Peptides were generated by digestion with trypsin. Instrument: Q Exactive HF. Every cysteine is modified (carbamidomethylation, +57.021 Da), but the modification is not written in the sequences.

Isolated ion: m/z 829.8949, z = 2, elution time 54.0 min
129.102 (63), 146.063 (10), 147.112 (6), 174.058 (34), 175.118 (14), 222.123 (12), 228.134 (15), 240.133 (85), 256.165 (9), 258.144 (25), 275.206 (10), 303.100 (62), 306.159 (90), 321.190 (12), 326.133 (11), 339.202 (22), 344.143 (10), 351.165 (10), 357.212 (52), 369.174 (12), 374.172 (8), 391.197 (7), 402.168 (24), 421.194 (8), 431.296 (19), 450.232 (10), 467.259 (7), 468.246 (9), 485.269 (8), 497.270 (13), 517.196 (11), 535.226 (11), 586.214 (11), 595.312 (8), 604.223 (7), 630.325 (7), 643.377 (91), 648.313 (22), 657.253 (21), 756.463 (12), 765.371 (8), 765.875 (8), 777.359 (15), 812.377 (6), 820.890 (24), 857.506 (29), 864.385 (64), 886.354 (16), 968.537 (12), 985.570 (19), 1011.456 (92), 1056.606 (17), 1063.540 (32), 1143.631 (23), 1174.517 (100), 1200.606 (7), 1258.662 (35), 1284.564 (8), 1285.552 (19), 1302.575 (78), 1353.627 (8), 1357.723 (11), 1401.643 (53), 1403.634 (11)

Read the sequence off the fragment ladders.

The 2+ precursor ion, m/z 829.8949, has neutral mass 1657.775 Da.

Reading the y ions from the C-terminus, with water plus a proton (19.018) as the start:
y1 175.118: +156.100 = R
y2 306.159: +131.041 = M
y4 535.226: +229.067 = perhaps D + N (order unknown)
y5 648.313: +113.087 = L/I
y6 777.359: +129.046 = E
y7 864.385: +87.026 = S
y8 1011.456: +147.071 = F
y9 1174.517: +163.061 = Y
y10 1302.575: +128.058 = Q
y11 1401.643: +99.068 = V
Intact peptide (MH+) less the final y ion: 257.14 = perhaps E + K, or R + T (order unknown)

b series, reading in from the N-terminus, initial value a proton (1.007):
b2 258.144: +257.137 = perhaps E + K, or R + T (order unknown)
b3 357.212: +99.068 = V
b4 485.269: +128.057 = Q
b 1353.627: +868.358 = a stretch that the mass alone does not identify
The gap from the last b ion to the whole peptide (MH+, less water) is 287.14, which corresponds to perhaps M + R, or T + W (order unknown)

These steps get as far as [257.137 Da]VQYFSEL[229.067 Da]MR, leaving the gaps open. Leu and Ile weigh the same, so both are written L.

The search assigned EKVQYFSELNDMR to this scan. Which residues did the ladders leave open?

The gap of 257.137 is EK, calculated 257.138.
The gap of 229.067 is ND, calculated 229.070.
Calculated mass 1657.777 Da; observed 1657.775 Da.

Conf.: 99%
Fragment annotation: [(175.12, "y1"), (228.13, "internal VQ"), (240.13, "b2-18"), (258.14, "b2"), (306.16, "y2"), (339.20, "b3-18"), (357.21, "b3"), (391.20, "internal VQY"), (467.26, "b4-18"), (468.25, "b4-17"), (485.27, "b4"), (535.23, "y4"), (630.33, "b5-18"), (648.31, "y5"), (765.37, "y12(2+)"), (765.88, "y12(2+)+i"), (777.36, "y6"), (820.89, "parent-18(2+)"), (864.39, "y7"), (1011.46, "y8"), (1174.52, "y9"), (1284.56, "y10-18"), (1285.55, "y10-17"), (1302.58, "y10"), (1353.63, "b11"), (1401.64, "y11")]